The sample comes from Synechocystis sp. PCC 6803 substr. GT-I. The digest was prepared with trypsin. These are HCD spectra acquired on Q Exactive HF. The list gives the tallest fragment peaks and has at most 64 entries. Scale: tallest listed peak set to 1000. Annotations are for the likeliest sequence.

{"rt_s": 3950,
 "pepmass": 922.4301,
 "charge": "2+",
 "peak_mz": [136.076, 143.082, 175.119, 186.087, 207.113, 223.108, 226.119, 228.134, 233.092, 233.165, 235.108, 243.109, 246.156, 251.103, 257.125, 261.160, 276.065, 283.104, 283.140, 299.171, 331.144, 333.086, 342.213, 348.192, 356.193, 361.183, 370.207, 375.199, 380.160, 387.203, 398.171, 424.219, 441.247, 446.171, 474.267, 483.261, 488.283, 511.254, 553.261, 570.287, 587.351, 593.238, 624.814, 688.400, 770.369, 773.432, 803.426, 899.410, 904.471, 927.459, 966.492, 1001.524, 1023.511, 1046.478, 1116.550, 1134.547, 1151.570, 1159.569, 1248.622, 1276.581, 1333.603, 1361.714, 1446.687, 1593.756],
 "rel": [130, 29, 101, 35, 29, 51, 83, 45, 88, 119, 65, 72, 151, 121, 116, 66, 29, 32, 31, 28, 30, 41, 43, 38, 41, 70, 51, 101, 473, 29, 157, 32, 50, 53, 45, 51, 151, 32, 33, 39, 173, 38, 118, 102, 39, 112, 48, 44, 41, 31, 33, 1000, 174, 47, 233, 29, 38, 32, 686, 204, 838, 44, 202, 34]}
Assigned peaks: 175.119: y1, 246.156: y2, 375.199: y3, 488.283: y4, 587.351: y5, 773.432: y6, 904.471: y7, 1001.524: y8, 1116.550: y9, 1276.581: y10, 1333.603: y11, 1446.687: y12, 1593.756: y13, 251.103: b2, 398.171: b3, 511.254: b4, 233.092: b2-18, 380.160: b3-18, 223.108: a2, 483.261: a4, 207.113: internal SF-28, 233.165: internal FL-28, 235.108: internal SF, 261.160: internal FL, 276.065: internal C[Carbamidomethyl]D, 331.144: internal LGC[Carbamidomethyl], 333.086: internal GC[Carbamidomethyl]D, 348.192: internal SFL, 446.171: internal LGC[Carbamidomethyl]D, 136.076: Imm-Y
Suggested sequence: YSFLGC[Carbamidomethyl]DPMWVLEAR, 0.99
PTMs: carbamidomethylation on C6
Molecular formula: C84H122N20O23S2
Explained intensity: 67%
Bond coverage: 13 of 14
Taxon: Synechocystis sp.
Order not shown by the fragments: Y1-S2